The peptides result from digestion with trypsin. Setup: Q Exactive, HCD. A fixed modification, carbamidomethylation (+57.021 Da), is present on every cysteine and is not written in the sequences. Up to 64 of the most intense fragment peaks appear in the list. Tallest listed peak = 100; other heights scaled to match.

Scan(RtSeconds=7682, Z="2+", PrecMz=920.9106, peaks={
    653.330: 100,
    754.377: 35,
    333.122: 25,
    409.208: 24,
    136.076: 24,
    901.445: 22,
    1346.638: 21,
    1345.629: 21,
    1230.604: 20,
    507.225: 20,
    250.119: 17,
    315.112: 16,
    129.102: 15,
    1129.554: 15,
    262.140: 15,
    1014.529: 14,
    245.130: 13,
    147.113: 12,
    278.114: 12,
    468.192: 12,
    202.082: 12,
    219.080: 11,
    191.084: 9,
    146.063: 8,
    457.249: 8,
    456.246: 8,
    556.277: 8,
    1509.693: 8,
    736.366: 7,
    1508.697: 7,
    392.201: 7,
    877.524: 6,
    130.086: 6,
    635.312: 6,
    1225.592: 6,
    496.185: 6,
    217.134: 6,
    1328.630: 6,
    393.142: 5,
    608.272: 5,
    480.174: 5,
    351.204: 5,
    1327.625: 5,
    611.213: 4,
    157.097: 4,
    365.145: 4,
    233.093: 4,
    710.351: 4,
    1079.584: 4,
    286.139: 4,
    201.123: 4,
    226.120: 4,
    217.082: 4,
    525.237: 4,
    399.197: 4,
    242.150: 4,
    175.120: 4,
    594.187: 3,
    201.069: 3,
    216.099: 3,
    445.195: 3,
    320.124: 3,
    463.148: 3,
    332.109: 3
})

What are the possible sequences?
MSNYDTDLFTPFFDK
Est. probability: 99%
Alternative assignments: n/a

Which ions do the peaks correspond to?
- y(1)-H2O, 129.102
- y(1)-NH3, 130.086
- immonium Y, 136.076
- y(1), 147.113
- a(2), 191.084
- b(2)-H2O, 201.069
- internal-SN, 202.082
- internal-DT, 217.082
- internal-PF-CO, 217.134
- b(2), 219.080
- internal-PF, 245.130
- internal-NY-CO, 250.119
- y(2), 262.140
- internal-NY, 278.114
- b(3)-H2O, 315.112
- internal-DTD, 332.109
- b(3), 333.122
- internal-SNY, 365.145
- internal-NYD, 393.142
- y(3), 409.208
- internal-DTDL, 445.195
- a(4), 468.192
- internal-SNYD, 480.174
- b(4), 496.185
- internal-PFFD, 507.225
- y(4), 556.277
- b(5)-NH3, 594.187
- b(5), 611.213
- y(5)-H2O, 635.312
- y(5), 653.330
- y(6)-H2O, 736.366
- y(6), 754.377
- y(7), 901.445
- y(8), 1014.529
- y(9), 1129.554
- y(10), 1230.604
- y(11)-H2O, 1327.625
- y(11)-H2O 13C, 1328.630
- y(11), 1345.629
- y(11) 13C, 1346.638
- y(12), 1508.697
- y(12) 13C, 1509.693